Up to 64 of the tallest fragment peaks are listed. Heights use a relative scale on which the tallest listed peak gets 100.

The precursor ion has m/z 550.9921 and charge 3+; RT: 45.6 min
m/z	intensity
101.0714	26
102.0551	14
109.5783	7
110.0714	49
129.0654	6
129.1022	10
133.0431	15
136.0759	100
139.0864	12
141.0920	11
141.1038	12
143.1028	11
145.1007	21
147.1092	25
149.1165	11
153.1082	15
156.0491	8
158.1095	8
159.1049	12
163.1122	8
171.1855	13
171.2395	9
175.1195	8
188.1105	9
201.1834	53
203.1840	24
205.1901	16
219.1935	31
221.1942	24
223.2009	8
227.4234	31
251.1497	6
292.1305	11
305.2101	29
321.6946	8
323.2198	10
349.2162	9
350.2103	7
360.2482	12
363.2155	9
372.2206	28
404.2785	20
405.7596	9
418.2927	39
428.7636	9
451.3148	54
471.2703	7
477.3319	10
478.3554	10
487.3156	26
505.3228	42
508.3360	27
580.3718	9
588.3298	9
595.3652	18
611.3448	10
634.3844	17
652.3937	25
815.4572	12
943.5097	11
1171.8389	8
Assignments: y1 +K(+304.21) at 451.3148; y2 +G at 508.3360; y3 +S at 595.3652; b1 +(+304.21)-L at 418.2927; b2 +S at 505.3228; b3 +F at 652.3937; b4 +Y at 815.4572; b5 +Q at 943.5097; b2-H2O at 487.3156; b3-H2O at 634.3844; a2 at 477.3319; Q immonium at 101.0714; Y immonium at 136.0759; intact tag at 305.2101
Candidate peptides:
#1 (+304.21)-LSFYQLSGK(+304.21), very strong
Modifications: an iTRAQ 8-plex tag on the N-terminus and an iTRAQ 8-plex tag on K9
Chemical formula: C63[13C]14H123N17[15N]2O20
Theoretical neutral mass: 1649.9602 Da
Error: -3.5 ppm
Protein: Intraflagellar transport protein 122 homolog (IFT122, A0A8C2XZ69)
Position in protein: 263-271
Taxon: Capra hircus
Residues whose order the peaks leave open: none

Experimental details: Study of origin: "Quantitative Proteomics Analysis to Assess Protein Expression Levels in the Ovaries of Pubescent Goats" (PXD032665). Source species: Capra hircus. Experimental condition: strain: Anhui white goat; material: ovary; itraq mix: prepubertal and pubertal ovaries. The proteins had been digested by trypsin. MS/MS acquired on Q Exactive HF.